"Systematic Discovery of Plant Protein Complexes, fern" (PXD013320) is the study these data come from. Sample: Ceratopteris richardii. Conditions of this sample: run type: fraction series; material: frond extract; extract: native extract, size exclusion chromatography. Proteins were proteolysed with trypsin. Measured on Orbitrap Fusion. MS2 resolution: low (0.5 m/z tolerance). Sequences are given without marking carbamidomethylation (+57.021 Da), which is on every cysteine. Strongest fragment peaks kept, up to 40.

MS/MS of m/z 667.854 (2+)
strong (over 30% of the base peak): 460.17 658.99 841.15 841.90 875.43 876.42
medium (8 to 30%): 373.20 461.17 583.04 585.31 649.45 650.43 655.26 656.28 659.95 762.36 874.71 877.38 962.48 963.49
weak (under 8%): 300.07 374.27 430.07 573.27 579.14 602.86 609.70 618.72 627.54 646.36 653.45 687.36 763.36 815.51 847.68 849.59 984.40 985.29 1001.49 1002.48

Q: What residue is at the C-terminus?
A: That is lysine (K).

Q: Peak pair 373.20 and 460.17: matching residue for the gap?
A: The peaks are 86.97 apart, matching serine (S) with residue mass 87.03.

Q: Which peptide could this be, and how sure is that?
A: GIYWELLSPEK
Confidence: 0.99

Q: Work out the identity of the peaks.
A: {"373.20": "y3+", "460.17": "y4+", "573.27": "y5+", "815.51": "y7+", "1001.49": "y8+", "583.04": "y9++", "762.36": "b6+", "875.43": "b7+", "962.48": "b8+", "984.40": "y8-NH3+", "658.99": "parent-H2O++", "374.27": "y3+ isotope", "461.17": "y4+ isotope", "876.42": "b7+ isotope", "963.49": "b8+ isotope"}

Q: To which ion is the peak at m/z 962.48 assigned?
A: Ion b8+ is the peak at m/z 962.48: the first 8 residues (GIYWELLS), charge 1+.

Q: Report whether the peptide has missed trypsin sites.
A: Missed sites: 0.